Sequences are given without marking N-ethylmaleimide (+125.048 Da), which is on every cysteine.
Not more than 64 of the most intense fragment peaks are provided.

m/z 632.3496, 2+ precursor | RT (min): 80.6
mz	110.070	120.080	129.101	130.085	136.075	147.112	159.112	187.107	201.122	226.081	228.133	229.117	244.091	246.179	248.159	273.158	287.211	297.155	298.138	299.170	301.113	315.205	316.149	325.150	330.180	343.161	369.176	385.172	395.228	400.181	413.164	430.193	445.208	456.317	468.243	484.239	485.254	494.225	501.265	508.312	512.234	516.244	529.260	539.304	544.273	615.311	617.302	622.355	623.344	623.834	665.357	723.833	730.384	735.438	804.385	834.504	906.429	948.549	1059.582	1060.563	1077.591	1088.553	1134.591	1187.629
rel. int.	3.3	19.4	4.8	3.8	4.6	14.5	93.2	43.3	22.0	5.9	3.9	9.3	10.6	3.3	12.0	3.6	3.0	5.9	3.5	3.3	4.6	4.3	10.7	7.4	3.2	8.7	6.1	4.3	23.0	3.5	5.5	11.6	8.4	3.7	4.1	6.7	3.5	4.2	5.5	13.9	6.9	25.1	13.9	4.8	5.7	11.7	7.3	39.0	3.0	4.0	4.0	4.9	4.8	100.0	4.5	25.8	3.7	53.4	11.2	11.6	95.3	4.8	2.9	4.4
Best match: SVENVLNIFTK [very high]
Formula: C57H94N14O18; Precursor error: -1.9 ppm; Residues whose order the peaks leave open: S1-V2
Ion assignments: 735.438: y6 | 1077.591: y9 | 159.112: a2 | 948.549: y8 | 187.107: b2 | 622.355: y5 | 834.504: y7 | 395.228: y3 | 201.122: internal VE-CO | 120.080: immonium F | 147.112: y1 | 508.312: y4 | 529.260: b5 | 248.159: y2 | 430.193: b4 | 1060.563: y9-NH3 | 1059.582: y9-H2O | 316.149: b3 | 244.091: internal EN | 229.117: internal VE | 343.161: internal VEN | 325.150: internal VEN-H2O | 512.234: b5-NH3 | 226.081: internal EN-H2O | 501.265: a5 | 413.164: b4-NH3 | 539.304: y9 2+ | 129.101: y1-H2O | 623.834: parent-NH3 2+ | 228.133: internal LN | 130.085: y1-NH3 | 298.138: b3-H2O | 623.344: parent-H2O 2+

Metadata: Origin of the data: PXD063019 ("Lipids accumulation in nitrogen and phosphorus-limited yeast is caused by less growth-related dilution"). Species in the dataset: Yarrowia lipolytica and Rhodotorula toruloides. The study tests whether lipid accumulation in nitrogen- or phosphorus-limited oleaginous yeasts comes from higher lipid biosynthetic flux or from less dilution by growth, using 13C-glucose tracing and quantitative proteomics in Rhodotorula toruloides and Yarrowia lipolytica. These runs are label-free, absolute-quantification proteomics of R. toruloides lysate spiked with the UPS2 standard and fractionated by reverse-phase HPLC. The sample: strain: IFO0880; material: cells; method: label-free data-dependent acquisition, Orbitrap Fusion Lumos. Peptides were generated by digestion with trypsin. The data were collected using HCD fragmentation.